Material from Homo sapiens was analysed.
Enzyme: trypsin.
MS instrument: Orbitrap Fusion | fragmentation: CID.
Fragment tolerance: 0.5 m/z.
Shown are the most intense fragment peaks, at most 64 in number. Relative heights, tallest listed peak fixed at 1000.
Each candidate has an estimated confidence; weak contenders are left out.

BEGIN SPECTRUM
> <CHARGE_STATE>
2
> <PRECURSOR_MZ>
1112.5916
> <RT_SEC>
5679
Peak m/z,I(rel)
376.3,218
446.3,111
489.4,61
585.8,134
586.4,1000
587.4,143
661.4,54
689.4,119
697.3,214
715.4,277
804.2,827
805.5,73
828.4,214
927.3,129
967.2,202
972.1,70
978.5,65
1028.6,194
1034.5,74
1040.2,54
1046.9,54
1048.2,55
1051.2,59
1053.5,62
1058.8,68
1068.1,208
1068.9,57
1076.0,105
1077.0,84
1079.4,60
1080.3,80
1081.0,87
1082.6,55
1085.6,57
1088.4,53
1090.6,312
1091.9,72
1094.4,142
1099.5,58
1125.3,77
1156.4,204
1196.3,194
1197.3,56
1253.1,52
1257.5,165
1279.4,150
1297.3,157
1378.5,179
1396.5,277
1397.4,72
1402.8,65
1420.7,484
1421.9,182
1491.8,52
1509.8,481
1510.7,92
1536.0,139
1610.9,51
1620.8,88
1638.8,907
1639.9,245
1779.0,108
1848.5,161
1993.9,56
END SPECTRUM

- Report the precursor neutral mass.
  2223.169 Da [(m/z − 1.00728) × 2].

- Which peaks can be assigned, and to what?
  376.3 y1, 446.3 b2, 489.4 y2, 586.4 y3, 587.4 y3 isotope, 689.4 b5, 697.3 y4-H2O, 715.4 y4, 804.2 b6, 828.4 y5, 927.3 y6, 967.2 b7, 1028.6 y7, 1082.6 y8-NH3, 1099.5 y8, 1125.3 b9, 1156.4 y9, 1196.3 b10, 1197.3 b10 isotope, 1257.5 y10, 1279.4 b11-H2O, 1297.3 b11, 1378.5 b12-H2O, 1396.5 b12, 1397.4 b12 isotope, 1402.8 y11-H2O, 1420.7 y11, 1421.9 y11 isotope, 1491.8 b13-H2O, 1509.8 b13, 1510.7 b13 isotope, 1536.0 y12, 1638.8 b14, 1639.9 b14 isotope, 1779.0 y15

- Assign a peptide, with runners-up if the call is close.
  (tmt)-SEGGEDYTGATVIEPLK(tmt) (confidence 99%)